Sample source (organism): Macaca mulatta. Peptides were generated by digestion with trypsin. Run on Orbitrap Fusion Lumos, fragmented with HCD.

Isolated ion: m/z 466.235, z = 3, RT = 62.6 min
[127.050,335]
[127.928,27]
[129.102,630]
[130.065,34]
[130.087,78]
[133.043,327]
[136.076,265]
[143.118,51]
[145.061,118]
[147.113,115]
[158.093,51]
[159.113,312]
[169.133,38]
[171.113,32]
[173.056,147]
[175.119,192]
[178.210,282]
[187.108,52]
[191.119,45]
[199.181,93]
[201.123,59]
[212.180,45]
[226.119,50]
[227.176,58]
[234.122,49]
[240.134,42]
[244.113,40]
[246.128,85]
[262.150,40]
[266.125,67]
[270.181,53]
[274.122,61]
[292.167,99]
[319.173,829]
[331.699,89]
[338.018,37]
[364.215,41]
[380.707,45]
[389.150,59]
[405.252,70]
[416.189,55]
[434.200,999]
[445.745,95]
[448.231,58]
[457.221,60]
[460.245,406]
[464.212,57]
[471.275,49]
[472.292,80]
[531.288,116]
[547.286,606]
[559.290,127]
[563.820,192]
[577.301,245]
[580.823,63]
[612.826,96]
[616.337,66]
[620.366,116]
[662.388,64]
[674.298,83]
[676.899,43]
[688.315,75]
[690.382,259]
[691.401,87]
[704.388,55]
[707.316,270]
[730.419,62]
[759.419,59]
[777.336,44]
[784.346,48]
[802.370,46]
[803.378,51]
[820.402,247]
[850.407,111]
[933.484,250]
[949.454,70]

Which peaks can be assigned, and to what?
y1 (175.119); y2 (262.150); y3 (319.173); y4 (434.200); y5 (547.286); y6 (707.316); y7 (820.402); y8 (933.484); y9 2+ (531.288); y10 2+ (612.826); b2 (173.056); b4 (464.212); b5 (577.301); b6 (690.382); b7 (850.407); y1-NH3 (158.093); y4-H2O (416.189); y7-NH3 (803.378); b5-H2O (559.290); a2 (145.061); a6 (662.388); int(LL-CO) (199.181); int(LL) (227.176); int(LC(cam)-CO) (246.128); int(LC(cam)) (274.122); int(YK) (292.167); int(C(cam)LD) (389.150); int(YKL) (405.252); imm. C(cam) (133.043); imm. Y (136.076)

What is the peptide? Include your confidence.
#1 GDYKLLC(cam)LDGSR | 99%

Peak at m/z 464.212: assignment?
The peak at m/z 464.212 is assigned to b4, which represents the first 4 residues (GDYK), charge 1+.